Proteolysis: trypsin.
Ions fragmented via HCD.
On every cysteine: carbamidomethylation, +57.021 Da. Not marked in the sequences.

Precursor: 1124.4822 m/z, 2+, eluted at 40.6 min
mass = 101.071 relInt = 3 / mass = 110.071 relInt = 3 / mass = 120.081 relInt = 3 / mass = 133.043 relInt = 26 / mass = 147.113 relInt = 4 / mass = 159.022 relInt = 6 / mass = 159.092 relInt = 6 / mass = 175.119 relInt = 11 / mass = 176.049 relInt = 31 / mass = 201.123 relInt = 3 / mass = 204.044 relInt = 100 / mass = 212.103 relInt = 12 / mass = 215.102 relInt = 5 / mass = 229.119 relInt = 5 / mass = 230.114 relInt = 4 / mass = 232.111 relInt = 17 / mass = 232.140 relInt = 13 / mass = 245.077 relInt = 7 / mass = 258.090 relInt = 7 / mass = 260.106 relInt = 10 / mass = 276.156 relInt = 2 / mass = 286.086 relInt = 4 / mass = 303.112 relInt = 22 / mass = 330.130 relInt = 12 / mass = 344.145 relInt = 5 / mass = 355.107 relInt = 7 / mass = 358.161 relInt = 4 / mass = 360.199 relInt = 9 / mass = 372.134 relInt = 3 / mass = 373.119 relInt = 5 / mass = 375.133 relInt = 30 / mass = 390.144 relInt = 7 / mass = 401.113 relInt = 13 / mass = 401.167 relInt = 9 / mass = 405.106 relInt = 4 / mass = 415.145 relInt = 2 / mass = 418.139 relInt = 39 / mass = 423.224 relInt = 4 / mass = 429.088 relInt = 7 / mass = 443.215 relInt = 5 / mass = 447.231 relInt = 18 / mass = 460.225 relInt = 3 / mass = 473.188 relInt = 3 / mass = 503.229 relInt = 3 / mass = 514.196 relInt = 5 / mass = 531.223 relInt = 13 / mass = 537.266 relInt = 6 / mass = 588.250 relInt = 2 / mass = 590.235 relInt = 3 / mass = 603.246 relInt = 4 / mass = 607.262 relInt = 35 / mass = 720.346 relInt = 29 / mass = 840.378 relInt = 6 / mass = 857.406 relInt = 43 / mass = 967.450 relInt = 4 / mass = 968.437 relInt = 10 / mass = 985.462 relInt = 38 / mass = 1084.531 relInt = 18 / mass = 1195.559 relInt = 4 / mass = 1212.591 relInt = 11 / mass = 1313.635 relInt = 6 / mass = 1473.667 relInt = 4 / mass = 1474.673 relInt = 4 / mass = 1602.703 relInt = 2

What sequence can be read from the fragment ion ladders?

The precursor ion at m/z 1124.4822 carries charge 2+, so its neutral mass is 2246.950 Da.

Reading from the C-terminal end, the y series starts at water plus a proton (19.018):
y1 175.119: +156.101 = R
y2 232.140: +57.021 = G
y3 360.199: +128.059 = Q
y4 447.231: +87.032 = S
y5 607.262: +160.031 = C(+57.02)
y6 720.346: +113.084 = L/I
y7 857.406: +137.060 = H
y8 985.462: +128.056 = Q
y9 1084.531: +99.069 = V
y10 1212.591: +128.060 = Q
y11 1313.635: +101.044 = T
y12 1473.667: +160.032 = C(+57.02)
y13 1602.703: +129.036 = E
Gap between the last y ion and the whole peptide (MH+): 645.25 = an unassigned stretch

b series (read from the N-terminus; start 1.007, a proton):
b1 204.044: +203.037 = C(+57.02) with the terminal +43.01
b2 303.112: +99.068 = V
b3 418.139: +115.027 = D
b4 531.223: +113.084 = L/I

Between the cleavages of b 531.223 and y 1602.703, by the precursor mass: 115.04 = D

Matched to [+43.0058]-CVDIDECTQVQHLCSQGR, 2246.947 Da calc. The masses do not tell L from I, so that choice is not read from the ladders.

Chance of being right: 99%
Peak assignments:
mz,ion
101.07,Imm-Q
110.07,Imm-H
133.04,Imm-C(cam)
175.12,y(1)+
176.05,a(1)+
201.12,internal DI-CO
204.04,b(1)+
212.10,internal TQ-H2O
215.10,internal VD
229.12,internal DI
230.11,internal TQ
232.14,y(2)+
245.08,internal DE
303.11,b(2)+
344.15,internal DID
358.16,internal IDE
360.20,y(3)+
390.14,a(3)+
405.11,internal DEC
418.14,b(3)+
443.22,internal VDID
447.23,y(4)+
473.19,internal DIDE
503.23,a(4)+
531.22,b(4)+
590.24,y(5)-NH3+
607.26,y(5)+
720.35,y(6)+
840.38,y(7)-NH3+
857.41,y(7)+
967.45,y(8)-H2O+
968.44,y(8)-NH3+
985.46,y(8)+
1084.53,y(9)+
1195.56,y(10)-NH3+
1212.59,y(10)+
1313.64,y(11)+
1473.67,y(12)+
1474.67,y(12)+ isotope
1602.70,y(13)+